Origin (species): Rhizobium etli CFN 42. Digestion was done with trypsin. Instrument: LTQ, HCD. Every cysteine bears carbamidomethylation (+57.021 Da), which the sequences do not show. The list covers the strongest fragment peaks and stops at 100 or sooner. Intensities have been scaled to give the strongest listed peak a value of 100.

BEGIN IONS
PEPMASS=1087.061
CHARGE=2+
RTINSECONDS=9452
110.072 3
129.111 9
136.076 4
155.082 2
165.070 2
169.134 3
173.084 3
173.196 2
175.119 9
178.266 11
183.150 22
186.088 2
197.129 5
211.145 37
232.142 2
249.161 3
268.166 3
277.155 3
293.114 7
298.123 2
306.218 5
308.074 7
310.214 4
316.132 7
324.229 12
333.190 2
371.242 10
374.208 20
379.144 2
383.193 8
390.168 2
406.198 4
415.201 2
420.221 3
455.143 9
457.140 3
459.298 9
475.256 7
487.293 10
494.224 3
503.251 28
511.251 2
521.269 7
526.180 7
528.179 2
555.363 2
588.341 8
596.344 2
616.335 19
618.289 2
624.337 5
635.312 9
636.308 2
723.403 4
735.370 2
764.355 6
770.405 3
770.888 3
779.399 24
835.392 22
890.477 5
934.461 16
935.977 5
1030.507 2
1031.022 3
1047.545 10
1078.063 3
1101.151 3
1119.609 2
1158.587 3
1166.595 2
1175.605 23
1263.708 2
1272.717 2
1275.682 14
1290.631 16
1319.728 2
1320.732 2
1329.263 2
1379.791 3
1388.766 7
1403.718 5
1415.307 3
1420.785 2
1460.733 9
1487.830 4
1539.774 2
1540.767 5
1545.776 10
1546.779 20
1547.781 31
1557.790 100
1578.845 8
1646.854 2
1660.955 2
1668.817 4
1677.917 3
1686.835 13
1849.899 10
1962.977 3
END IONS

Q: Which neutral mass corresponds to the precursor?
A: Taking the proton mass 1.00728 off the m/z and then multiplying by 2 gives 2172.107 Da.

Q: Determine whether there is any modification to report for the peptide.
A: No, none to report.

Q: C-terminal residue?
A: Arginine [R].

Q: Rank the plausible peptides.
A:
  IPIYEPGLDQLVAENTSTGR: secure

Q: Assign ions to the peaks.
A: y1 (175.12), y2 (232.14), y3 (333.19), y4 (420.22), y5 (521.27), y6 (635.31), y7 (764.36), y8 (835.39), y9 (934.46), y10 (1047.55), y11 (1175.61), y12 (1290.63), y13 (1403.72), y14 (1460.73), y15 (1557.79), y15 2+ (779.40), y16 (1686.84), y17 (1849.90), y18 (1962.98), b2 (211.15), b3 (324.23), b4 (487.29), b5 (616.34), b7 (770.41), y6-NH3 (618.29), y11-NH3 (1158.59), y15-H2O (1539.77), y15-NH3 (1540.77), y15-NH3 2+ (770.89), y16-H2O (1668.82), b3-H2O (306.22), b12-H2O (1320.73), a2 (183.15), a4 (459.30), a5 (588.34), prec-H2O 2+ (1078.06), internal PG (155.08), internal IY-CO (249.16), internal PGL (268.17), internal IY (277.16), internal YE (293.11), internal PIY (374.21), internal PGLD (383.19), internal YEP (390.17), internal IYE (406.20), internal PIYE (503.25), internal PGLDQ (511.25), internal PGLDQL (624.34), imm Y (136.08)

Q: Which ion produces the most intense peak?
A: The ion y15 accounts for m/z 1557.790: the last 15 residues (PGLDQLVAENTSTGR), charge 1+.